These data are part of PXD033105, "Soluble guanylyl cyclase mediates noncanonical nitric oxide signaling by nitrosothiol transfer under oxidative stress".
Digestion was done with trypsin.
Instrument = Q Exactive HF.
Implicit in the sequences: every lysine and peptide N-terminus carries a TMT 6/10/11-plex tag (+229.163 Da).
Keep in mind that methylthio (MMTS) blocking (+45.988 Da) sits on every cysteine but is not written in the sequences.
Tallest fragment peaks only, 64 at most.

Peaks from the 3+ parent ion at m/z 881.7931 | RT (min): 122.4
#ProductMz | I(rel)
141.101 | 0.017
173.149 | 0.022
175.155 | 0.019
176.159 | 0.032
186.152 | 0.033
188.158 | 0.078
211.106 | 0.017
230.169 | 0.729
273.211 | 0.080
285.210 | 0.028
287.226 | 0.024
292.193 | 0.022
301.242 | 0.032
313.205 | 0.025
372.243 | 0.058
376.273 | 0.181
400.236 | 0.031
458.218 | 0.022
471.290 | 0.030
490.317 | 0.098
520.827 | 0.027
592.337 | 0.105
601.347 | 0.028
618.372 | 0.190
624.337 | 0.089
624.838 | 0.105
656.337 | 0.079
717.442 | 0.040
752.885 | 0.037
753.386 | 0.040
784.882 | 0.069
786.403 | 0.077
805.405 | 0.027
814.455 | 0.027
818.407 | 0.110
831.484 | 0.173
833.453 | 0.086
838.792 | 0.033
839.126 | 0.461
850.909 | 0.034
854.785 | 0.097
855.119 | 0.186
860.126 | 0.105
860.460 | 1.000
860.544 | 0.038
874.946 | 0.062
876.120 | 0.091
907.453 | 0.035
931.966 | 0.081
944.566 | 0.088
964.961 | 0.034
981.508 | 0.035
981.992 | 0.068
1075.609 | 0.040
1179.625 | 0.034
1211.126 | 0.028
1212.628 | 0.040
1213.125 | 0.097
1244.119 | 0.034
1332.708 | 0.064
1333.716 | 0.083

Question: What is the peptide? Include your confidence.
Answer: M[Oxidation]SM[Oxidation]KEVDEQMLNVQNK
Conf.: 99%

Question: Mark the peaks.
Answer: 376.273 is y1, 490.317 is y2, 618.372 is y3, 717.442 is y4, 831.484 is y5, 944.566 is y6, 1075.609 is y7, 1332.708 is y9, 656.337 is b7²⁺, 784.882 is b9²⁺, 601.347 is y3-NH3, 814.455 is y5-NH3, 400.236 is b2-CH4SO, 860.460 is precursor-CH4SO³⁺, 876.120 is precursor-NH3³⁺, 230.169 is intact tag, 1333.716 is y9+i

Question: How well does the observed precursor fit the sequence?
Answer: theoretical_mz=881.7968; error=-4.2 ppm.

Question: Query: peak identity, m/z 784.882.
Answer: The peak at m/z 784.882 belongs to b9²⁺, i.e. the first 9 residues (MSMKEVDEQ), charge 2+.

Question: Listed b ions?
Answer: b7 and b9.

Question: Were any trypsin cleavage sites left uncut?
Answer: Missed cleavage count: 1; located after K4.